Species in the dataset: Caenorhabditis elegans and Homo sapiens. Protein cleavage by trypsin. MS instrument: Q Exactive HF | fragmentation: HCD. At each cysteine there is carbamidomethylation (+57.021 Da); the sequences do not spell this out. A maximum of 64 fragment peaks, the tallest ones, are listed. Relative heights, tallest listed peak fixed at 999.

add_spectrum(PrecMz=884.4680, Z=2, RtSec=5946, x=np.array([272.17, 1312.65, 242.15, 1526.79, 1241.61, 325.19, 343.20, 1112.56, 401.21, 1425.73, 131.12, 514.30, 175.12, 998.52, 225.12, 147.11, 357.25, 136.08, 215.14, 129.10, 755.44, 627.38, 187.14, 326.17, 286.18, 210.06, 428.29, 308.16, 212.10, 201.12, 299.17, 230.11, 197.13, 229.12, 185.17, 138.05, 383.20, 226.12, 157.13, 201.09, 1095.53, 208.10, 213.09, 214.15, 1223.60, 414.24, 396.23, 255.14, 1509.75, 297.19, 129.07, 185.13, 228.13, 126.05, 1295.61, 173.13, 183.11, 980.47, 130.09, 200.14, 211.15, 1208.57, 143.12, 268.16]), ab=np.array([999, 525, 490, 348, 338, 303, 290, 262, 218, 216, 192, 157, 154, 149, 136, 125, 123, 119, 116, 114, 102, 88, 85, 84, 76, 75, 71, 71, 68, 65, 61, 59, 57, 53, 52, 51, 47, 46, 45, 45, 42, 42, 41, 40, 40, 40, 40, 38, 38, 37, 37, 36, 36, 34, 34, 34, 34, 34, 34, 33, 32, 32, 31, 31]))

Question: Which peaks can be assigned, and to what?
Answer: 157.13 is int. LA-CO; 175.12 is y_1; 185.13 is int. LA; 187.14 is int. TL-CO; 197.13 is int. TL-H2O; 201.09 is int. AE; 212.10 is int. QT-H2O; 214.15 is a_2; 215.14 is int. TL; 225.12 is b_2-NH3; 230.11 is int. QT; 242.15 is b_2; 255.14 is y_2-NH3; 268.16 is int. TLA-H2O; 272.17 is y_2; 286.18 is int. TLA; 325.19 is b_3-H2O; 326.17 is b_3-NH3; 343.20 is b_3; 383.20 is y_3-H2O; 401.21 is y_3; 414.24 is int. QTLA; 514.30 is y_4; 627.38 is y_5; 755.44 is y_6; 998.52 is y_8; 1095.53 is y_9-NH3; 1112.56 is y_9; 1223.60 is y_10-H2O; 1241.61 is y_10; 1295.61 is y_11-NH3; 1312.65 is y_11; 1425.73 is y_12; 1509.75 is y_13-NH3; 1526.79 is y_13

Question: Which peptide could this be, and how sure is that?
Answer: LQTLAENNEQILEPR (very strong, 99%)